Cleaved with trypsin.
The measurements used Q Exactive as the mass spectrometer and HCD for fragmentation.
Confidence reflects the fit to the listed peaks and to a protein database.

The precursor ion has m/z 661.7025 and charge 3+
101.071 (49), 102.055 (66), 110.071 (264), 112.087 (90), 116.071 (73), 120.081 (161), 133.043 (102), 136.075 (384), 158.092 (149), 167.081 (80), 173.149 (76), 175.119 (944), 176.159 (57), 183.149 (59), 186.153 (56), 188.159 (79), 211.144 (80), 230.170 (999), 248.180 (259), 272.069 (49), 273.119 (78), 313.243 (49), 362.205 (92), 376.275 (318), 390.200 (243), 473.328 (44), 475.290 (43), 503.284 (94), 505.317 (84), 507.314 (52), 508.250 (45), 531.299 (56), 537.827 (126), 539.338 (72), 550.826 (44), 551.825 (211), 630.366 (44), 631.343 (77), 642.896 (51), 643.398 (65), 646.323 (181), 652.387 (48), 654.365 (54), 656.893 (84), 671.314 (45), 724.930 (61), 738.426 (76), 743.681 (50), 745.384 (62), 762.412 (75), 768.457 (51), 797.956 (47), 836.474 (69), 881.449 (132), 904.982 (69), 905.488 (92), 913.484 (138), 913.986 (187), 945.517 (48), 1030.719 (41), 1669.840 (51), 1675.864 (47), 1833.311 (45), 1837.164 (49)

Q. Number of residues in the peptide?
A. It has 12 residues.

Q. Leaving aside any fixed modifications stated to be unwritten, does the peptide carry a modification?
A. Yes, list a TMT 6/10/11-plex tag on the N-terminus, carbamidomethylation on C1 and a TMT 6/10/11-plex tag on K5.

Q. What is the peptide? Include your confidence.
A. (tmt)-C(cam)IQNK(tmt)PLYFADR (prob. 99%)

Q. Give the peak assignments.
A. intact tag 230.170, y1+ 175.119, imm Y 136.075, b1+ 390.200, b5++ 551.825, imm F 120.081, y1-NH3+ 158.092, y7+ 881.449, imm C(cam) 133.043, b2+ 503.284, b11++ iso1 905.488, a1+ 362.205, imm R-NH3 112.087, b7++ 656.893, y2-NH3+ 273.119, b3+ 631.343, b8++ 738.426, b11++ 904.982, b4+ 745.384, imm Q 101.071, y4+ 508.250, y5+ 671.314, a2+ 475.290

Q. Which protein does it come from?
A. Annexin A2 (Anxa2, P07356), residues 262 to 273.

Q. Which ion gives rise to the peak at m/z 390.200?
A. m/z 390.200 is b1+: the first residue (C), charge 1+.

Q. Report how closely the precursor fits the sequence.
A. Theoretical m/z = 661.7011, thus error = +2.2 ppm.